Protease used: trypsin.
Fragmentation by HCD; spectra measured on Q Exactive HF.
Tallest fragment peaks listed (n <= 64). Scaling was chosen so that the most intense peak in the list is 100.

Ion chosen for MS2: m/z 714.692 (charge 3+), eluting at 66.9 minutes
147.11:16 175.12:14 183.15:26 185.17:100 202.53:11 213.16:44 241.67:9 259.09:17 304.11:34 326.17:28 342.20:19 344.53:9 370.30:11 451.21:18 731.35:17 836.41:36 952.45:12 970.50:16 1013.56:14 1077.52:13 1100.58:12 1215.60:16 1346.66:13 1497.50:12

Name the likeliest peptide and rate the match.
LVEEPIDMDSPEIRELEK
How sure: firm

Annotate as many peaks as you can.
{"147.11": "y1+", "1013.56": "y8+", "1100.58": "y9+", "1346.66": "y11+", "731.35": "y12++", "836.41": "y14++", "213.16": "b2+", "342.20": "b3+", "185.17": "a2+", "259.09": "internal EE", "326.17": "internal PID"}

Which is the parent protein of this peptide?
Pituitary-specific positive transcription factor 1 (POU1F1, P10036), residues 117 to 134; it is shared, with other genes numbering 1.

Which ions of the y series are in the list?
y1, y8, y9, y11, y12 and y14.